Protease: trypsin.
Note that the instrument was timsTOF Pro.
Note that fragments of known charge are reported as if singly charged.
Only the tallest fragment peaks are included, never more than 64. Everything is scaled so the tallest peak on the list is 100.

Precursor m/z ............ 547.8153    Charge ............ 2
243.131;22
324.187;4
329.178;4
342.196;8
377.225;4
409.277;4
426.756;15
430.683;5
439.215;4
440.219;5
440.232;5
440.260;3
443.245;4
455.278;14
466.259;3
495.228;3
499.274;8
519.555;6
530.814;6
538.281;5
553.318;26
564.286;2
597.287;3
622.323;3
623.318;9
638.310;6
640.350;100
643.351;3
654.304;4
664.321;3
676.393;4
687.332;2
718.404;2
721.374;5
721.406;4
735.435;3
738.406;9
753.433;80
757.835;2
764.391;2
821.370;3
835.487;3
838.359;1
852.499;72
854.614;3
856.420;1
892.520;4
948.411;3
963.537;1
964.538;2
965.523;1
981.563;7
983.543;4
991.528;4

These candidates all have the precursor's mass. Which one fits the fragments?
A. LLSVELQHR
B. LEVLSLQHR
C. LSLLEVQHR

Choose B, LEVLSLQHR.

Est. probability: 99%
Annotated peaks: {"b2": 243.131, "b3-H2O": 324.187, "internal-SLQ": 329.178, "b3": 342.196, "y6^2+": 377.225, "y7^2+": 426.756, "y3": 440.232, "b4": 455.278, "y4": 553.318, "y5-NH3": 623.318, "y5": 640.350, "y6-H2O": 735.435, "y6": 753.433, "y7-NH3": 835.487, "y7": 852.499, "y8-H2O": 963.537, "y8-NH3": 964.538, "y8": 981.563}